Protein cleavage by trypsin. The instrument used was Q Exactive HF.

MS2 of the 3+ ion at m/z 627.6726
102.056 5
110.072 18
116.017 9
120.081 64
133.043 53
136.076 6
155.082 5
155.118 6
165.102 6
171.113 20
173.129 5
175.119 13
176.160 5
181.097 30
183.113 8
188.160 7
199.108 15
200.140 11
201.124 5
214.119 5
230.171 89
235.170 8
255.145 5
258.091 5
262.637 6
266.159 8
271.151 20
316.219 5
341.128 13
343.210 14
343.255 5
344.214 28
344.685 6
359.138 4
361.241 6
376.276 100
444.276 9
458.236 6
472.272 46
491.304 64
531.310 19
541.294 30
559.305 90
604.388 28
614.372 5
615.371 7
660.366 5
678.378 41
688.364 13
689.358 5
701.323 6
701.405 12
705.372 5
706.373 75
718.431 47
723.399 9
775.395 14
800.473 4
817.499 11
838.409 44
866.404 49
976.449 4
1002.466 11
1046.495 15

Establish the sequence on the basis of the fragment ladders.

In neutral form, the 3+ precursor at m/z 627.6726 has a mass of 1879.996 Da.

y ladder (C-terminus first), start = water + proton (19.018):
y1 376.276: +357.258 = K(+229.16)
y2 491.304: +115.028 = D
y3 604.388: +113.084 = L/I
y4 718.431: +114.043 = N
y5 817.499: +99.068 = V
The whole peptide (MH+) lies 1063.50 above the last y ion, matching an unresolved gap

The b ions, taken from the N-terminus, build up from a proton (1.007):
b1 344.214: +343.207 = N with the terminal +229.16
b2 472.272: +128.058 = Q
b3 559.305: +87.033 = S
b4 706.373: +147.068 = F
b5 866.404: +160.031 = C(+57.02)

Given the precursor mass, the b ion at 866.404 and the y ion at 817.499 break bonds that are 198.11 apart: maybe P + T; order not shown

So far the sequence reads [+229.1629]-NQSFC[+57.0215]{198.11}VNLDK[+229.1629], with masses in place of the unread parts. Each L may be isoleucine.

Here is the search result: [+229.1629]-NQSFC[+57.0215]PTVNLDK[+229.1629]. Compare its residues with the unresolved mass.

198.11 Da is PT, whose residues add up to 198.100.
The peptide's calculated mass is 1879.987 Da.

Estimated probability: 99%
Ions assigned: imm(F) 120.08; imm(C(cam)) 133.04; internal PT-28 171.11; internal TV-28 173.13; internal PT-18 181.10; internal TV-18 183.11; internal PT 199.11; internal TV 201.12; internal VN 214.12; tag ion 230.17; internal C[+57.0215]P 258.09; a1 316.22; internal C[+57.0215]PT-18 341.13; b1 344.21; internal C[+57.0215]PT 359.14; y1 376.28; a2 444.28; b2 472.27; y2 491.30; a3 531.31; b3-18 541.29; b3 559.31; y3 604.39; a4 678.38; b4-18 688.36; y4-17 701.41; y10^2 705.37; b4 706.37; y4 718.43; y5-17 800.47; y5 817.50; a5 838.41; b5 866.40; b7-18 1046.50